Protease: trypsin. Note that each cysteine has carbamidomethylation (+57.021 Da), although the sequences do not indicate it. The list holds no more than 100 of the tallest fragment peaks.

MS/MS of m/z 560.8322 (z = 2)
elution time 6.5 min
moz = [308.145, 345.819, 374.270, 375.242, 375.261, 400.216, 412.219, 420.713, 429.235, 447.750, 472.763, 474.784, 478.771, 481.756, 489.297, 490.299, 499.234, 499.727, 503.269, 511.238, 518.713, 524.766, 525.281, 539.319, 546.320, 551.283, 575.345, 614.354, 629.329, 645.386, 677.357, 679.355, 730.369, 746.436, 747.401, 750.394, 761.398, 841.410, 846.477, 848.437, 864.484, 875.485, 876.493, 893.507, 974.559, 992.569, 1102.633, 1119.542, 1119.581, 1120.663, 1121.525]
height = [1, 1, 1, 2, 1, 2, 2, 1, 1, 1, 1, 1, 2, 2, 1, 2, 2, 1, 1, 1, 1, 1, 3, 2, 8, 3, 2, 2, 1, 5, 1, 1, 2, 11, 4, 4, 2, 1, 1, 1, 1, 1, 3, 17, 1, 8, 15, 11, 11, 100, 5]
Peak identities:
- 374.270: y3
- 375.242: b3
- 400.216: VGDK internal
- 429.235: b8-H2O^2
- 478.771: b9-H2O^2
- 489.297: y4
- 546.320: y5
- 575.345: b5
- 614.354: b6-H2O
- 645.386: y6
- 730.369: b7-NH3
- 746.436: y7
- 747.401: b7
- 875.485: b8
- 876.493: y8-NH3
- 893.507: y8
- 974.559: b9
- 992.569: y9
- 1120.663: precursor
Assignment: KVFTVGDKVK (99%)
Mods: none
Calculated mass: 1119.6652 Da
Backbone bonds with an ion: 9 of 9
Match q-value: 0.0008
Precursor neutral mass: 1119.650 Da